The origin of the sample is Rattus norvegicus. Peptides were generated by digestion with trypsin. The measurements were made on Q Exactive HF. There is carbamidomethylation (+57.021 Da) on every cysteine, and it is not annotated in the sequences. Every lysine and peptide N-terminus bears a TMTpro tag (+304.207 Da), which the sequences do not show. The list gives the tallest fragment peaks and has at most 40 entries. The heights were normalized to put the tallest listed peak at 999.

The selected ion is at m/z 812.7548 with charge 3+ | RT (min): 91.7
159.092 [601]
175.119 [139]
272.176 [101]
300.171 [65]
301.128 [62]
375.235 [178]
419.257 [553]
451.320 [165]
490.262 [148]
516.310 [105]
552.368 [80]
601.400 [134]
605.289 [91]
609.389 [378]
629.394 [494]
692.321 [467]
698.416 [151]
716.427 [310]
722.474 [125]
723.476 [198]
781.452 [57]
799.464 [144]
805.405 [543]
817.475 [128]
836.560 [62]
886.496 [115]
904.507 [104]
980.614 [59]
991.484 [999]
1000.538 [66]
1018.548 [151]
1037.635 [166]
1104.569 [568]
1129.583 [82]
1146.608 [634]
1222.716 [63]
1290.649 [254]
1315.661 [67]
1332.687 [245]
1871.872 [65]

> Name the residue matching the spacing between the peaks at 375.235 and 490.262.
Subtraction gives 115.027, which matches the residue mass of aspartate (D) (115.027).

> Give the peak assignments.
y8 (991.484), b8 (1146.608), Imm-W (159.092), y9 (1104.569), b1 (419.257), y7 (805.405), b3 (629.394), y6 (692.321), b4 (716.427), y10 (1290.649), b9 (1332.687), y3 (375.235), b7 (1018.548), b4-H2O (698.416), y4 (490.262), b5-H2O (799.464), y1 (175.119), a3 (601.400), b5 (817.475), b6-H2O (886.496), b2 (516.310), b6 (904.507), internal-WL-CO (272.176), y5 (605.289), b8-NH3 (1129.583), b9-NH3 (1315.661), b7-H2O (1000.538), internal-WL (300.171)

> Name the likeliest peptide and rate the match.
NPLSTSNQWLWISDDTVR, probability 99%